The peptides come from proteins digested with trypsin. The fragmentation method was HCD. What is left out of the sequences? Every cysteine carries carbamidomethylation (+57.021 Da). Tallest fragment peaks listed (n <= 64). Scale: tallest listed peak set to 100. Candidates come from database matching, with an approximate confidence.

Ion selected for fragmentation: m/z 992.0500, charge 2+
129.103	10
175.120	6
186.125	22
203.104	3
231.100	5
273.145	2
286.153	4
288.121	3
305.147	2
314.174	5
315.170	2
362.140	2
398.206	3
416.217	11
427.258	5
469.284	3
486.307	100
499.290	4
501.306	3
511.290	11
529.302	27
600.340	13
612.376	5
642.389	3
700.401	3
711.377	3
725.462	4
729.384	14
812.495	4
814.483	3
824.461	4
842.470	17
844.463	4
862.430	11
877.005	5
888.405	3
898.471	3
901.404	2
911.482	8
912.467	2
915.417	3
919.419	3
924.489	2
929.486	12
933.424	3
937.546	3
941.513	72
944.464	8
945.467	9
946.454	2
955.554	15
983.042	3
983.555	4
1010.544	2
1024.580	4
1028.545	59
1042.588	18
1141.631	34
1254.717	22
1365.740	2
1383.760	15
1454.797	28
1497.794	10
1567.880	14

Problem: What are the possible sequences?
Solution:
- TEGKIAELLSPGSVDPLTR (high, 99%)

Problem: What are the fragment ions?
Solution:
* 175.120 = y1
* 186.125 = int GK
* 203.104 = a2
* 231.100 = b2
* 288.121 = b3
* 314.174 = int IAE
* 315.170 = int EGK
* 398.206 = b4-H2O
* 416.217 = b4
* 427.258 = int IAEL
* 469.284 = y4-NH3
* 486.307 = y4
* 501.306 = a5
* 511.290 = b5-H2O
* 529.302 = b5
* 600.340 = b6
* 700.401 = y6
* 711.377 = b7-H2O
* 729.384 = b7
* 824.461 = b8-H2O
* 842.470 = b8
* 844.463 = y8
* 877.005 = y17^2+
* 924.489 = y9-NH3
* 937.546 = b9-H2O
* 941.513 = y9
* 955.554 = b9
* 983.042 = parent-H2O^2+
* 1010.544 = y10-H2O
* 1024.580 = b10-H2O
* 1028.545 = y10
* 1042.588 = b10
* 1141.631 = y11
* 1254.717 = y12
* 1365.740 = b14-NH3
* 1383.760 = y13
* 1454.797 = y14
* 1497.794 = b15
* 1567.880 = y15

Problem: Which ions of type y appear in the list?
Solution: y1, y4, y6, y8, y9, y10, y11, y12, y13, y14, y15 and y17.

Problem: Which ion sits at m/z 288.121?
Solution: m/z 288.121 is b3: the first 3 residues (TEG), charge 1+.

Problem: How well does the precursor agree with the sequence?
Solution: Theory gives m/z 992.0415; the error is then +8.6 ppm.